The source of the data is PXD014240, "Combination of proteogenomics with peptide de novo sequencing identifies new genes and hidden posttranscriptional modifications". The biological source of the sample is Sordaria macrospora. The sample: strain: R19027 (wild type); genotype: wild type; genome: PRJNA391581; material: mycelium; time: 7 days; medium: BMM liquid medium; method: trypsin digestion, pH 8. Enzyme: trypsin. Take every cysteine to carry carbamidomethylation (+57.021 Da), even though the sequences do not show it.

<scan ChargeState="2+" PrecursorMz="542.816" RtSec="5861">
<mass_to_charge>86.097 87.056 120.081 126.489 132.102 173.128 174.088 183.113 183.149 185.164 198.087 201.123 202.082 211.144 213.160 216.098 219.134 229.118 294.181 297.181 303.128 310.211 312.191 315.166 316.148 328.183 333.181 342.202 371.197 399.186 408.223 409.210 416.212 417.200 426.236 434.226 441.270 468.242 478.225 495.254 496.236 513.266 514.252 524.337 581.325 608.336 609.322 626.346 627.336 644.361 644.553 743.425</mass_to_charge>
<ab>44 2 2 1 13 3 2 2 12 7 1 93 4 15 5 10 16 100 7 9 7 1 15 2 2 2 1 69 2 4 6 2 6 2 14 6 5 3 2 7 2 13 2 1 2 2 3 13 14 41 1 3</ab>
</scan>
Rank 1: DILVPLTNSL
Posterior probability: 99%
Modified residues: none | Elemental formula: C49H85N11O16 | Intensity explained: 91% | Bonds covered: 6 of 9 | Protein's organism: Sordaria macrospora | Precursor neutral mass: 1083.617 Da | Termini: one end was not made by the enzyme
Explained peaks: 229.118 b2; 201.123 a2; 342.202 b3; 86.097 imm. L/I; 644.361 y6; 219.134 y2; 211.144 internal-PL; 312.191 internal-PLT; 627.336 y6-NH3; 426.236 internal-PLTN; 132.102 y1; 626.346 y6-H2O; 513.266 internal-PLTNS; 183.149 internal-PL-CO; 216.098 internal-TN; 303.128 internal-TNS; 185.164 internal-LV-CO; 294.181 internal-PLT-H2O; 434.226 y4; 416.212 y4-H2O; 441.270 b4; 213.160 internal-LV; 202.082 internal-NS; 743.425 y7; 316.148 y3-NH3; 315.166 y3-H2O; 417.200 y4-NH3; 174.088 internal-NS-CO; 87.056 imm. N; 310.211 internal-LVP; 198.087 internal-TN-H2O